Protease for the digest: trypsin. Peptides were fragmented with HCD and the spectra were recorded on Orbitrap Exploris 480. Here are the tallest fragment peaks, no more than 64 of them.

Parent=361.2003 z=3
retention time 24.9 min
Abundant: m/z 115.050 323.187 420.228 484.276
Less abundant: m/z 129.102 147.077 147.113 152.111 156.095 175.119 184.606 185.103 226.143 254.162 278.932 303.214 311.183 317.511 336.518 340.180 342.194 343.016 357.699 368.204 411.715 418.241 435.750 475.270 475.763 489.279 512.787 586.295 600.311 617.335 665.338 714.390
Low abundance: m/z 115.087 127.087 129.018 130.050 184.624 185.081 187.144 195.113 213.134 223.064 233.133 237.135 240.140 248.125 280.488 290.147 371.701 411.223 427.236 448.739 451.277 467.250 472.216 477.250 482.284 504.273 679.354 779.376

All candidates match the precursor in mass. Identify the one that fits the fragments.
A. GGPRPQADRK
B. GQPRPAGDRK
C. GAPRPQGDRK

Option A. Matched b and y fragment ions: 16 for A, 7 for B and 8 for C.

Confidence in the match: confident
What each peak is: [(147.113, "y1"), (303.214, "y2"), (152.111, "y2^2"), (418.241, "y3"), (489.279, "y4"), (617.335, "y5"), (714.390, "y6"), (357.699, "y6^2"), (435.750, "y7^2"), (484.276, "y8^2"), (323.187, "y8^3"), (512.787, "y9^2"), (342.194, "y9^3"), (115.050, "b2"), (368.204, "b4"), (184.606, "b4^2"), (233.133, "b5^2"), (779.376, "b8"), (129.102, "y1-18"), (600.311, "y5-17"), (427.236, "y7-17^2"), (475.270, "y8-18^2"), (475.763, "y8-17^2"), (504.273, "y9-17^2"), (254.162, "internal PR"), (311.183, "internal GPR"), (665.338, "internal PRPQAD")]